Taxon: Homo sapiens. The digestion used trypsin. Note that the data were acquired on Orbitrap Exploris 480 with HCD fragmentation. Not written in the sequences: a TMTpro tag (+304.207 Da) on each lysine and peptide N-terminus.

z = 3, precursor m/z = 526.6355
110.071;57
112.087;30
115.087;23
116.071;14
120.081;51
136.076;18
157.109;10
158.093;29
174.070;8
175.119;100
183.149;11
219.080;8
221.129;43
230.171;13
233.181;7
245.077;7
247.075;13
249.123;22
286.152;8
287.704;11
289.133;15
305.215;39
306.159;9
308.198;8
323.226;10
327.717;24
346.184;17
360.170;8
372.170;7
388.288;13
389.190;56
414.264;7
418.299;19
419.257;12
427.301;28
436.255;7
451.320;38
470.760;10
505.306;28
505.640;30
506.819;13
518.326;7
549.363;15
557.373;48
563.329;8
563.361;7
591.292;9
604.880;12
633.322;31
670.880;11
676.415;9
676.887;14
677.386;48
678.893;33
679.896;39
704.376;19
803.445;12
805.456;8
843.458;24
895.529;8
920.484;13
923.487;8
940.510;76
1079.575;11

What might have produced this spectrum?
LRPPIMIM(ox)MR
Match confidence: 95%
Runners-up: none

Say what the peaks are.
112.09: imm(R-NH3)
157.11: y1-H2O
158.09: y1-NH3
175.12: y1
287.70: b2 2+
289.13: y2-NH3
305.22: intact tag
306.16: y2
308.20: PPI internal
327.72: b3-NH3 2+
418.30: b1
505.31: precursor-CH4SO 3+
505.64: precursor-CH4SO 3+ 13C
506.82: b6 2+
557.37: b2-NH3
563.36: b7 2+
633.32: y5-CH4SO
843.46: y7-CH4SO
940.51: y8-CH4SO

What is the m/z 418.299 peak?
The peak at m/z 418.299 belongs to b1, i.e. the first residue (L), charge 1+.